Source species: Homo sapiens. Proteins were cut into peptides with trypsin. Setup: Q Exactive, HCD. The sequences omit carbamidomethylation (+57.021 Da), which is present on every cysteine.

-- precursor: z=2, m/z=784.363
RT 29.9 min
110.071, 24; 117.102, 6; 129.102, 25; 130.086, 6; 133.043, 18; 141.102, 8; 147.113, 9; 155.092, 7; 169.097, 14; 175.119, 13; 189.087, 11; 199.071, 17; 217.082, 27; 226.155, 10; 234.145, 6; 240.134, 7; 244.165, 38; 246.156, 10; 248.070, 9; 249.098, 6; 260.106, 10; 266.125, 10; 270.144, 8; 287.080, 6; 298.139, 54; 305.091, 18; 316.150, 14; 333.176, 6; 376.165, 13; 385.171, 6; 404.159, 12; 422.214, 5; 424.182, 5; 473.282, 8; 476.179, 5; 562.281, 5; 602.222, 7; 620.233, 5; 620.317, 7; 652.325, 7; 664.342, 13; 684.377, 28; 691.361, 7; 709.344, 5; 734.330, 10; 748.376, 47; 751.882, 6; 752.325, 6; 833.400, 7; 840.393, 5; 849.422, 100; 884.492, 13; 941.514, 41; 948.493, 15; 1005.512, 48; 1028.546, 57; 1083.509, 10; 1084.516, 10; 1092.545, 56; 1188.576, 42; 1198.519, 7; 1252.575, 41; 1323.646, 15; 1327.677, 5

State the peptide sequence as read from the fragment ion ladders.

With a charge of 2+, the precursor at m/z 784.363 amounts to 1566.711 Da as a neutral molecule.

From a start of water plus a proton (19.018), the y ions read from the C-terminal end:
y1 175.119: +156.101 = R
y2 246.156: +71.037 = A
y4 473.282: +227.126 = a gap, perhaps A + R, or L/I + N, or Q + V
y5 620.317: +147.035 = M(+15.99)
y6 691.361: +71.044 = A
y7 748.376: +57.015 = G
y8 849.422: +101.046 = T
y9 948.493: +99.071 = V
y10 1005.512: +57.019 = G
y11 1092.545: +87.033 = S
y12 1252.575: +160.030 = C(+57.02)
Spacing between the final y ion and MH+: 315.14 = a stretch that the mass alone does not identify

b ladder (N-terminus first), start = proton (1.007):
b2 217.082: +216.075 = a gap, perhaps D + T, or E + S
b3 316.150: +99.068 = V
b4 476.179: +160.029 = C(+57.02)
b6 620.233: +144.054 = a gap, perhaps G + S

From these steps alone: [216.075 Da]VCSGVTGAM(ox)[227.126 Da]AR.

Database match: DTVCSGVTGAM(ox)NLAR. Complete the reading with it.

DT accounts for the 216.075 gap (calc. 216.075).
NL accounts for the 227.126 gap (calc. 227.127).
Peptide mass: 1566.713 Da (calculated).

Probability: 0.99
Peaks accounted for: y(1) 175.12 | y(2) 246.16 | y(4) 473.28 | y(5) 620.32 | y(6) 691.36 | y(7) 748.38 | y(8) 849.42 | y(9) 948.49 | y(10) 1005.51 | y(11) 1092.55 | y(12) 1252.58 | b(2) 217.08 | b(3) 316.15 | b(4) 476.18 | b(6) 620.23 | y(7)-CH4SO 684.38 | y(9)-CH4SO 884.49 | y(10)-CH4SO 941.51 | y(11)-CH4SO 1028.55 | y(12)-CH4SO 1188.58 | b(2)-H2O 199.07 | b(3)-H2O 298.14 | b(6)-H2O 602.22 | a(2) 189.09 | int. CS 248.07 | int. VC 260.11 | int. CSG-H2O 287.08 | int. CSG 305.09 | int. VCSG 404.16 | C(cam) immonium 133.04